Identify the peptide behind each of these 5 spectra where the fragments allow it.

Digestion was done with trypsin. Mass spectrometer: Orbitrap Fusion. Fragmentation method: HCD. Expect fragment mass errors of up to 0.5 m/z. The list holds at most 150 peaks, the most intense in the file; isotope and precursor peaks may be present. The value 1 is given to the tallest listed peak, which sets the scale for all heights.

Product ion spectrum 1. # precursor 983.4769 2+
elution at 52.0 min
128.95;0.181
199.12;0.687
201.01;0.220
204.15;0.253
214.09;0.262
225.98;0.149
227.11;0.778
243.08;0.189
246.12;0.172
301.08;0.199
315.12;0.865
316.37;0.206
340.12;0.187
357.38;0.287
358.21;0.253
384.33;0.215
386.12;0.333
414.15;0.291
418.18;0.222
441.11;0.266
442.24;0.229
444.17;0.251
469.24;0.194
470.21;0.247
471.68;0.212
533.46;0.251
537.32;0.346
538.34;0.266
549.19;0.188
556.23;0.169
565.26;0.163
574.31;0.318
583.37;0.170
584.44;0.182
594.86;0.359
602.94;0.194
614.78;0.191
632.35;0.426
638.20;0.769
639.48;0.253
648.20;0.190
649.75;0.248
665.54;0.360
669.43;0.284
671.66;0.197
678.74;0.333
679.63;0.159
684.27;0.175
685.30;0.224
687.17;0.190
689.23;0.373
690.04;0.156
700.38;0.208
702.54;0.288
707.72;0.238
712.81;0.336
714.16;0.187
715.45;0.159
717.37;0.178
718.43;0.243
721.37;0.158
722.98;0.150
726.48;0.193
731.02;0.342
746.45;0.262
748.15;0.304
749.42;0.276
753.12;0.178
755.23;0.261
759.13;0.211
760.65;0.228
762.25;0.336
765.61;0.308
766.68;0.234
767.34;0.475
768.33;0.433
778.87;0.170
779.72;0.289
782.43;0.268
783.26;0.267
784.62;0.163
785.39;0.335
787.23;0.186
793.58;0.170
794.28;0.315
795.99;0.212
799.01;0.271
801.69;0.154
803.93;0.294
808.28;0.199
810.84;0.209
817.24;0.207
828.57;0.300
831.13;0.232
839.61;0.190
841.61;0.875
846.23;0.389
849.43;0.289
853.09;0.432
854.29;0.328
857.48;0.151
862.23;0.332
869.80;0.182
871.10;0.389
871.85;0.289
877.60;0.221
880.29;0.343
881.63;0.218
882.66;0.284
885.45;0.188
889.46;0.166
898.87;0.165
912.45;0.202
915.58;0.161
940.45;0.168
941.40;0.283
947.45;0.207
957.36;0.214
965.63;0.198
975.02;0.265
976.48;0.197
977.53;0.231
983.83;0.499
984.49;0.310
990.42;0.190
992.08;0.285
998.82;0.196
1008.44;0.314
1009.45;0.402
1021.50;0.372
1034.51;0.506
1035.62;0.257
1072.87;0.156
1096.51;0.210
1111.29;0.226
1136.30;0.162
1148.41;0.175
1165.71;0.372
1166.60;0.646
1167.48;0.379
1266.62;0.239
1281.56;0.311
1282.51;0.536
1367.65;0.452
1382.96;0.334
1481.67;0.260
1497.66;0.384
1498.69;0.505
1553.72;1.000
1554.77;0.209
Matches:
1. LILEDTDGTQLETSC(pam)TR [more likely than not, 70%]
2. other [less likely, 30%]
Annotated peaks:
537.32,y4
638.20,y5
767.34,y6
880.29,y7
1008.44,y8
1166.60,y10
1281.56,y11
1497.66,y13
227.11,b2
340.12,b3
469.24,b4
685.30,b6
857.48,b8
782.43,b7-18
940.45,b9-18
1498.69,b14-18
199.12,a2
749.42,y13^2+ or y6-18
1167.48,y10 iso1

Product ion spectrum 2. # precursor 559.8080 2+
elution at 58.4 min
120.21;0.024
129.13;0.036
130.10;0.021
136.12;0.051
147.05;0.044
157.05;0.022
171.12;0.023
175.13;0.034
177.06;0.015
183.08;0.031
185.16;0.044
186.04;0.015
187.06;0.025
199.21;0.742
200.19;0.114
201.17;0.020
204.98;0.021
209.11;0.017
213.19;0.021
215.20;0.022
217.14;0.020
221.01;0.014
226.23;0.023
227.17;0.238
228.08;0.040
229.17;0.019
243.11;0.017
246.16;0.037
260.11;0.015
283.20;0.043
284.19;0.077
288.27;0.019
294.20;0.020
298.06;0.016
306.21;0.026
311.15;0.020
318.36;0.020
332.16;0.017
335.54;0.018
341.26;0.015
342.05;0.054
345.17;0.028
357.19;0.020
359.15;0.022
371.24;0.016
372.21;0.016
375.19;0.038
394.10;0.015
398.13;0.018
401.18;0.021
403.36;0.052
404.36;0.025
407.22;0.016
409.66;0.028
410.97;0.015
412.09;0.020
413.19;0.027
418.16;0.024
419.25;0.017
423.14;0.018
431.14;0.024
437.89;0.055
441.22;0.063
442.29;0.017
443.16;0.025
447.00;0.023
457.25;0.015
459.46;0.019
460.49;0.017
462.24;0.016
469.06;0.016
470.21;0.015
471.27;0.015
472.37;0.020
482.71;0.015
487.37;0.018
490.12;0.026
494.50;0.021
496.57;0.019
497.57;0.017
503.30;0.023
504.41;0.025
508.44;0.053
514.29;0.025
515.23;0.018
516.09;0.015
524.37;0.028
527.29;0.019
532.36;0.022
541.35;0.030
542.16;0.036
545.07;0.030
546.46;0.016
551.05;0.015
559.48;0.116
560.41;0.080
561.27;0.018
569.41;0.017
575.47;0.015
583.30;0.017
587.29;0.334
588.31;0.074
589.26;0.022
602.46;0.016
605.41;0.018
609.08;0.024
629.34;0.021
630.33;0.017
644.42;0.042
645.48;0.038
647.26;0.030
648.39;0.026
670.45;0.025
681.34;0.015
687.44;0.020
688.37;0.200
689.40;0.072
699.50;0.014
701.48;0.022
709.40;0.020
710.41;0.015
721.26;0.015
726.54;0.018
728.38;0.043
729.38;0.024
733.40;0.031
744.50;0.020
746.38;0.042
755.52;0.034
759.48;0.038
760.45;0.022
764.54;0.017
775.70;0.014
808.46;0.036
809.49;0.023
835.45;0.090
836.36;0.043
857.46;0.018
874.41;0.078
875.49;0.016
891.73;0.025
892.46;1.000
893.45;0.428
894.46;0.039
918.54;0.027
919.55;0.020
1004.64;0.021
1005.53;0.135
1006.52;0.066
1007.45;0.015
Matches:
1. LLGFTPN(deam)EVK [almost certain, 99%]
Bonds covered: 9 of 9 | Order not shown by the fragments: none
Annotated peaks:
147.05,y1
246.16,y2
375.19,y3
587.29,y5
688.37,y6
835.45,y7
892.46,y8
1005.53,y9
227.17,b2
284.19,b3
532.36,b5
629.34,b6
129.13,y1-18
357.19,y3-18
874.41,y8-18
413.19,b4-18
514.29,b5-18
199.21,a2
403.36,a4
588.31,y5 iso1
689.40,y6 iso1
836.36,y7 iso1
875.49,y8-18 iso1
893.45,y8 iso1
1006.52,y9 iso1

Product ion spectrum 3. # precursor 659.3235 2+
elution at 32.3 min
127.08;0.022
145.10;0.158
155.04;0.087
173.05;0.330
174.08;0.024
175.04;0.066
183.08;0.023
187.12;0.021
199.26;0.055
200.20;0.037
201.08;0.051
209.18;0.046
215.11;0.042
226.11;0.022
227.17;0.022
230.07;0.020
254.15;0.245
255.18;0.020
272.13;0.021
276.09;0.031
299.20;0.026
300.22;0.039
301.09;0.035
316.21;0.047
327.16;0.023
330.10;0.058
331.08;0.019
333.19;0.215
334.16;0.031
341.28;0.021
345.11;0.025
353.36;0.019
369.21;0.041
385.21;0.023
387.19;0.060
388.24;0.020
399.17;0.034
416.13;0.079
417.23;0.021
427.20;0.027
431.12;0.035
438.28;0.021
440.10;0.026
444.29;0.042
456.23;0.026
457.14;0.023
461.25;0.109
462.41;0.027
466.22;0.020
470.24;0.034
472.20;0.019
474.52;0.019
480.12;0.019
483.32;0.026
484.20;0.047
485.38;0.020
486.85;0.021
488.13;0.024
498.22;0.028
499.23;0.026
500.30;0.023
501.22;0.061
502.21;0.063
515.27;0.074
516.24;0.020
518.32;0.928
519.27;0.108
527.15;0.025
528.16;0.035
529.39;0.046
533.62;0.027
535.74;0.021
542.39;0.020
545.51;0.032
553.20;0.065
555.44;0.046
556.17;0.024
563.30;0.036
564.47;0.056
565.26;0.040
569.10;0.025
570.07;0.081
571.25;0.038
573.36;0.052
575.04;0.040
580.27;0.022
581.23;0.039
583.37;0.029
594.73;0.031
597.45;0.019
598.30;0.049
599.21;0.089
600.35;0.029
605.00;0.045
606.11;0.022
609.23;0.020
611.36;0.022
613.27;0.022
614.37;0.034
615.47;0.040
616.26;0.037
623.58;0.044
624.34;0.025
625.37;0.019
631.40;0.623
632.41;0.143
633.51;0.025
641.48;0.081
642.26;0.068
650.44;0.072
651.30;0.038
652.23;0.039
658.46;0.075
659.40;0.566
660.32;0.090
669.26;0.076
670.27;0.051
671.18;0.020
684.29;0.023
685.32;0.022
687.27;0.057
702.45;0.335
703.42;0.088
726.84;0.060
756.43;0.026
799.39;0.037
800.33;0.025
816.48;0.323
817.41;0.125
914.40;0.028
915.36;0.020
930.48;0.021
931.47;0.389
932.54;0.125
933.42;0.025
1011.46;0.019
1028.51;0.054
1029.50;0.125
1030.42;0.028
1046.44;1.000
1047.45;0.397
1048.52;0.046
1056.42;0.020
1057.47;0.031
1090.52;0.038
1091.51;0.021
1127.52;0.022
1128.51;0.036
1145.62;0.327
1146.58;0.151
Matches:
1. ATVDN(deam)NALGQGTR [more likely than not, 80%]
2. ATVDNN(deam)ALGQGTR [less likely, 20%]
The fragments leave the site open.
Annotated peaks (best match):
333.19,y3
461.25,y4
518.32,y5
631.40,y6
702.45,y7
816.48,y8
931.47,y9
1046.44,y10
1145.62,y11
173.05,b2
272.13,b3
387.19,b4
502.21,b5
687.27,b7
444.29,y4-17
501.22,y5-17
614.37,y6-17
799.39,y8-17
1028.51,y10-18
1029.50,y10-17
1127.52,y11-18
1128.51,y11-17
155.04,b2-18
254.15,b3-18
369.21,b4-18
484.20,b5-18
598.30,b6-18
599.21,b6-17
669.26,b7-18
145.10,a2
388.24,b4 iso1
462.41,y4 iso1
485.38,b5-18 iso1
519.27,y5 iso1
600.35,b6-17 iso1
632.41,y6 iso1
703.42,y7 iso1
817.41,y8 iso1
932.54,y9 iso1
1030.42,y10-17 iso1
1047.45,y10 iso1
1146.58,y11 iso1

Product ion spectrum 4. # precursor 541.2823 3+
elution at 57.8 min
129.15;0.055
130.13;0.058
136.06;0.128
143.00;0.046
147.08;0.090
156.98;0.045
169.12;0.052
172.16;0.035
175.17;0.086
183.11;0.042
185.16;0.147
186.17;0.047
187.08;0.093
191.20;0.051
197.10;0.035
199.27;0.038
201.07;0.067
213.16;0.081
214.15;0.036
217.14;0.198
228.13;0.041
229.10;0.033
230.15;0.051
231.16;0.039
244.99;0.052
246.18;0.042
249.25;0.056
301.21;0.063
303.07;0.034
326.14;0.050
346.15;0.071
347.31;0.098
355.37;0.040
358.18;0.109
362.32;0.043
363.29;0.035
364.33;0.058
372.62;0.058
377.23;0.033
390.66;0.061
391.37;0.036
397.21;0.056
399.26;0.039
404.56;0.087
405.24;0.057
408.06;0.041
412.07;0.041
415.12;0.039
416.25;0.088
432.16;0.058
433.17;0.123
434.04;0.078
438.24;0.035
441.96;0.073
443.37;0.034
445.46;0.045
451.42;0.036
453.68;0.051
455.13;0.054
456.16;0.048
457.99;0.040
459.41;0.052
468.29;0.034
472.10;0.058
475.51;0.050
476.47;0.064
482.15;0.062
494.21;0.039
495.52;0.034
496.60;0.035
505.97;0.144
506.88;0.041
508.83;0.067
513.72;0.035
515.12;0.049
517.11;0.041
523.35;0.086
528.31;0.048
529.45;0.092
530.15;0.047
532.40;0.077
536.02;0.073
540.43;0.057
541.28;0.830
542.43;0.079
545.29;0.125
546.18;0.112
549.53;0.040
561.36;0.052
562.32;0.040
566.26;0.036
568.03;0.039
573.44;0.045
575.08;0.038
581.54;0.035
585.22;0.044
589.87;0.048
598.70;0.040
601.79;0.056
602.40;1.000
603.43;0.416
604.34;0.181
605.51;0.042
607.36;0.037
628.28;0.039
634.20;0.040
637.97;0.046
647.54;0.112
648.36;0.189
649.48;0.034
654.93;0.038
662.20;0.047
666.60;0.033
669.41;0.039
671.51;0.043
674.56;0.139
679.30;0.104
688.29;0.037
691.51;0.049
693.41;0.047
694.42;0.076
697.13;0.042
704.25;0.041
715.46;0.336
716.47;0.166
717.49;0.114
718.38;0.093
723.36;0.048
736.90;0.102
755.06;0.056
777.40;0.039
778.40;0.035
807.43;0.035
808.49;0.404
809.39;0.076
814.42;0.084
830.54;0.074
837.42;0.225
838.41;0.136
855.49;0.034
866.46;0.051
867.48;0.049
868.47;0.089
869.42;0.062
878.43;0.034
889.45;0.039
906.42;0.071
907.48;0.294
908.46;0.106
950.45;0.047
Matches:
1. N(deam)NAAHGIEVIGEQLR [about even, 50%]
2. NN(deam)AAHGIEVIGEQLR [about even, 50%]
The fragments leave the site open.
Annotated peaks (best match):
175.17,y1
416.25,y3
545.29,y4
602.40,y5
715.46,y6
814.42,y7
230.15,b2
301.21,b3
566.26,b6
679.30,b7
808.49,b8
907.48,b9
213.16,b2-17
603.43,y5 iso1
716.47,y6 iso1
809.39,b8 iso1
908.46,b9 iso1

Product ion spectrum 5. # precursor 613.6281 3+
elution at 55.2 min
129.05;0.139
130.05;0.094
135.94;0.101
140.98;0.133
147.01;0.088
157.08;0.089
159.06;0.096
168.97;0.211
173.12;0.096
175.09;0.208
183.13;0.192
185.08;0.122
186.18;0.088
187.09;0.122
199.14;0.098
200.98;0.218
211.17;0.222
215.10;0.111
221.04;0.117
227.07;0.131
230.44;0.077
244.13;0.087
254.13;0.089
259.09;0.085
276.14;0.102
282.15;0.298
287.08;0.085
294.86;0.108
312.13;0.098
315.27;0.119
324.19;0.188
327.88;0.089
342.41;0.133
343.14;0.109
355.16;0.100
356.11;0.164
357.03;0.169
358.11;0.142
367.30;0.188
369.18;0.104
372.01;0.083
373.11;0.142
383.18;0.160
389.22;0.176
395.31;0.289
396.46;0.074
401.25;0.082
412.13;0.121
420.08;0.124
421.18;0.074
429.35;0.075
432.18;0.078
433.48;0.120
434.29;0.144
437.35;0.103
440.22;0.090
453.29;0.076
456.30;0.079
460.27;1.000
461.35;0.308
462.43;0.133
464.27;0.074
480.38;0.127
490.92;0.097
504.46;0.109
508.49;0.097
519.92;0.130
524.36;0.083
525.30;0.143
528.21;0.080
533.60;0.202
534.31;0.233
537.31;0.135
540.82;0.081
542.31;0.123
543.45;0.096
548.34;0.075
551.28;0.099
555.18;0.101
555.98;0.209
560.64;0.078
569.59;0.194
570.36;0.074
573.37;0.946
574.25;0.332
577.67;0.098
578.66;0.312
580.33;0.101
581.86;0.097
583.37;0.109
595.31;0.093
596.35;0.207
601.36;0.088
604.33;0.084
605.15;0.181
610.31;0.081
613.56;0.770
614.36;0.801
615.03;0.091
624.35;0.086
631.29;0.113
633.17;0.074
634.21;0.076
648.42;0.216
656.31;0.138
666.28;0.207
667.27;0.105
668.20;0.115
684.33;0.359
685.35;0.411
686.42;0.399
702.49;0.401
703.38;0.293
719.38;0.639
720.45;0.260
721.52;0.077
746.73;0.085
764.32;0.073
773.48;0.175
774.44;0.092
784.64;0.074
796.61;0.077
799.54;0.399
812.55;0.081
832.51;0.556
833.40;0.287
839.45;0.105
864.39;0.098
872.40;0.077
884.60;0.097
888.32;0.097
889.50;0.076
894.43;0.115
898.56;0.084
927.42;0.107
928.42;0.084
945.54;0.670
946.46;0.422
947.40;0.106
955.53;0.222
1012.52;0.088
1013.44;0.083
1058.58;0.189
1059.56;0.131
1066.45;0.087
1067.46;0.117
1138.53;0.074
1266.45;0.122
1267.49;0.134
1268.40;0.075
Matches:
1. ED(me)C(cam)HGAPLGDAEIALTR [about even, 55%]
2. E(me)DC(cam)HGAPLGDAEIALTR [less likely, 30%]
3. other [less likely, 15%]
The fragments leave the site open.
Annotated peaks (best match):
175.09,y1
276.14,y2
389.22,y3
460.27,y4
573.37,y5
702.49,y6
773.48,y7
945.54,y9
1058.58,y10
578.66,y11^2+
259.09,b2
684.33,b6
894.43,b8
1066.45,b10
464.27,y9-18^2+
666.28,b6-18
764.32,b7-17
528.21,a4
461.35,y4 iso1
574.25,y5 iso1
667.27,b6-18 iso1
774.44,y7 iso1
946.46,y9 iso1
1059.56,y10 iso1